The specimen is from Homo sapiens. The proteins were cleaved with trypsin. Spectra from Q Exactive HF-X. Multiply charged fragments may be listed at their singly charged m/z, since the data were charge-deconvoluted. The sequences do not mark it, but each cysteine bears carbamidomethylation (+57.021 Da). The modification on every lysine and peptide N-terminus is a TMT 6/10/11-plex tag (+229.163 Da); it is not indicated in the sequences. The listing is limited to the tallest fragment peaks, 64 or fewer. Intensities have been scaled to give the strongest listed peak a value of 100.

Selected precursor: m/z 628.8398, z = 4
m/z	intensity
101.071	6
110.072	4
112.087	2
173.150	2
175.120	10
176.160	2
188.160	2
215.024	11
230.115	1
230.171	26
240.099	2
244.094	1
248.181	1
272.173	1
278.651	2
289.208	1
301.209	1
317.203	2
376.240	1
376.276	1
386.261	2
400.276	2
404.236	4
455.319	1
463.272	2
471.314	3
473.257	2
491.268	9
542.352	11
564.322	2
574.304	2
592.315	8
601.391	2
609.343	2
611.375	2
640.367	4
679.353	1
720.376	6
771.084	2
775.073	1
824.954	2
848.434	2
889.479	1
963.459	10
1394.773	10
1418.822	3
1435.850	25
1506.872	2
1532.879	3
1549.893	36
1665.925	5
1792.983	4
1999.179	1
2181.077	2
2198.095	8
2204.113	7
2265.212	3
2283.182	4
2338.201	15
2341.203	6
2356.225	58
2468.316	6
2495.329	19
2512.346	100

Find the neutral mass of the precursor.
Neutral mass = 4 × (m/z − 1.00728) = 2511.330 Da.

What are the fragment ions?
y1 +R 175.120 | y8 1435.850 | y9 +N 1549.893 | y11 +QD 1792.983 | b1 +S 317.203 | b2 +S 404.236 | b3 +S 491.268 | b4 +T 592.315 | b5 +Q 720.376 | b6 +Q 848.434 | b7 +D 963.459 | y8-NH3 1418.822 | y9-NH3 1532.879 | b3-H2O 473.257 | b4-H2O 574.304 | a1 289.208 | a2 376.240 | a3 463.272 | a4 564.322 | prec 2512.346 | immonium Q 101.071 | immonium R-NH3 112.087 | cleaved tag 230.171

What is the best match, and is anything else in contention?
SSSTQQDNPKTSCTKR (confident, 99%)